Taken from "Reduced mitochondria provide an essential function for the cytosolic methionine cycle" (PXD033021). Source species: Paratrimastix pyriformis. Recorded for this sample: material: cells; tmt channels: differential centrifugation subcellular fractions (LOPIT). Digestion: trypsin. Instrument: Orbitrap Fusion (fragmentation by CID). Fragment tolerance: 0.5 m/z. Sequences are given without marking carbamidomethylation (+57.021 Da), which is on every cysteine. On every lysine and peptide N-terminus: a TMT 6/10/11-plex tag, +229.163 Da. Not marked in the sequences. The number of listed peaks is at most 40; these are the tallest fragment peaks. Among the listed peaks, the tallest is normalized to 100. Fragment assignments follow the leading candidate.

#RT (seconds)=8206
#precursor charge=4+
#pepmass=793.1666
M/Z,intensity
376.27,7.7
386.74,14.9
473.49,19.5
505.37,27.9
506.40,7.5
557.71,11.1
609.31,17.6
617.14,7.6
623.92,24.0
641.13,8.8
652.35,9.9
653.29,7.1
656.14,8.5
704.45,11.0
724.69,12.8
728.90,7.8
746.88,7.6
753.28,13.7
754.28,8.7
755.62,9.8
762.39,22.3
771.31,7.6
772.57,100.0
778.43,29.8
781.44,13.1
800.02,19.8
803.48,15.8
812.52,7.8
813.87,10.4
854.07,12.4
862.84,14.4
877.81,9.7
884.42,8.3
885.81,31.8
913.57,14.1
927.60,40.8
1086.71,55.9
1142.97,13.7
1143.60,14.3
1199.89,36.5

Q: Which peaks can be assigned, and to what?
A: 376.27 y1; 473.49 y2; 772.57 y5; 885.81 y6; 557.71 y8^2; 623.92 b9^2; 728.90 b11^2; 778.43 b12^2; 813.87 b13^2; 913.57 b15^2; 1086.71 b18^2; 1199.89 b20^2; 755.62 y5-NH3

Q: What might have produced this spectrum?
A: MNGYEHTLAPLVAQACADILPSDPK - 0.99

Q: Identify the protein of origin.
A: CCT-theta (PAPYR_2880, A0ABQ8UNA1), residues 160 to 184.

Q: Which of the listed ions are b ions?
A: b9, b11, b12, b13, b15, b18 and b20.